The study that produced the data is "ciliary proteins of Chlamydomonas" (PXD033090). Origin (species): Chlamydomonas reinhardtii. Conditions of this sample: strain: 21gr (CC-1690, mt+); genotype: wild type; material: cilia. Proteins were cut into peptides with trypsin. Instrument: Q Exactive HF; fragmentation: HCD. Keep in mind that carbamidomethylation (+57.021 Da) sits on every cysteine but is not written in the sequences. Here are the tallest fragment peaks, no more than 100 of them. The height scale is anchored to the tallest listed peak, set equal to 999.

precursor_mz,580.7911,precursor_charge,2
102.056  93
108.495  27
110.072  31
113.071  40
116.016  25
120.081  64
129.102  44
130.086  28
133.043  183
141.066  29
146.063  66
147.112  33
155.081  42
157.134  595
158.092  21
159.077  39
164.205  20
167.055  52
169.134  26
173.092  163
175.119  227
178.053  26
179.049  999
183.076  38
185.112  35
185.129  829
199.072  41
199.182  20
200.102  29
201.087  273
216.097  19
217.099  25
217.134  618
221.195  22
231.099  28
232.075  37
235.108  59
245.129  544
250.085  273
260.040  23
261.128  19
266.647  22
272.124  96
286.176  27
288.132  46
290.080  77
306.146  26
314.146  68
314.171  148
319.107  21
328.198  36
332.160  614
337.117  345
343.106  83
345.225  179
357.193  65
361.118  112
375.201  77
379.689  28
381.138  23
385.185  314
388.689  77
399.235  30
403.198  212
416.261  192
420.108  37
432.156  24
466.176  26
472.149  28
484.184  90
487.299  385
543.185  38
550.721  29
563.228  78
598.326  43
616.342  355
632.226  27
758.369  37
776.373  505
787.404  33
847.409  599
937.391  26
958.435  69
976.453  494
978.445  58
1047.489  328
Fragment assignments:
imm E 102.056
imm C(cam) 133.043
a2 157.134
y1-NH3 158.092
AE-CO internal 173.092
y1 175.119
AE-H2O internal 183.076
b2 185.129
AAG internal 200.102
AE internal 201.087
AC internal 232.075
AEA internal 272.124
a3 286.176
CE internal 290.080
b3 314.171
y3-NH3 328.198
EAC-H2O internal 343.106
y3 345.225
EAC internal 361.118
y7-H2O²⁺ 379.689
y7²⁺ 388.689
y4-NH3 399.235
y4 416.261
AEAC internal 432.156
y5 487.299
y6-H2O 598.326
y6 616.342
y7-H2O 758.369
y7 776.373
y8 847.409
y9-H2O 958.435
y9 976.453
y10 1047.489
First choice: IAEACEAAGIR
ID confidence: confident
Elemental formula: C47H81N15O17S
Monoisotopic mass: 1159.5656 Da
Mass error: +1.8 ppm
Matched intensity: 53%
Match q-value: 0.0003
Precursor neutral mass: 1159.568 Da
Stretches of unproven order: G9-I10